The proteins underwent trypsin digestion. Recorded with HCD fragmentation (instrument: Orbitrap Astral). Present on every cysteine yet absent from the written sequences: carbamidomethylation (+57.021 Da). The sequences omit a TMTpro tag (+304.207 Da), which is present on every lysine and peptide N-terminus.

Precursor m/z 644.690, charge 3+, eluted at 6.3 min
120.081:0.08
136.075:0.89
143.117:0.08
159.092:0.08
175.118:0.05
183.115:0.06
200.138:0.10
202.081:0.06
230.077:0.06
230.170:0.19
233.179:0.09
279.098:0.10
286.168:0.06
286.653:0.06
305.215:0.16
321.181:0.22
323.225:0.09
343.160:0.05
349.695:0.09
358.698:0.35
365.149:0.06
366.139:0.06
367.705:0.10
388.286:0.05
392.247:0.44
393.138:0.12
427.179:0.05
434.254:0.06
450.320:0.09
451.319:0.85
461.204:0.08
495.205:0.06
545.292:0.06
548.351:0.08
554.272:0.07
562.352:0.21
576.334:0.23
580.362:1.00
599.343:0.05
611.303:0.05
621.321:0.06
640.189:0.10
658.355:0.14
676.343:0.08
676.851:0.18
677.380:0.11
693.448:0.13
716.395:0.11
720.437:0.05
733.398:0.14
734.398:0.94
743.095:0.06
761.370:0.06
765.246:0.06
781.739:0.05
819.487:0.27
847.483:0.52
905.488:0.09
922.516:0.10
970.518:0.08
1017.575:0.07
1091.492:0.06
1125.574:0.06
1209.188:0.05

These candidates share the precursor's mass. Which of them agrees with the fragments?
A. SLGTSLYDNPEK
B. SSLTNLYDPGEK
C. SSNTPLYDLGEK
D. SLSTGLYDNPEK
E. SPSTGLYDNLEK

SPSTGLYDNLEK, listed as E.

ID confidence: secure, 99%
Annotated peaks:
y1: 451.319
y2: 580.362
y3: 693.448
y5: 922.516
b1: 392.247
b3: 576.334
b4: 677.380
b5: 734.398
b6: 847.483
b8: 1125.574
y2-H2O: 562.352
y5-NH3: 905.488
b5-H2O: 716.395
a6: 819.487
internal DN-CO: 202.081
internal DN: 230.077
internal YD: 279.098
internal DNL: 343.160
internal YDN: 393.138
Y immonium: 136.075
intact tag: 305.215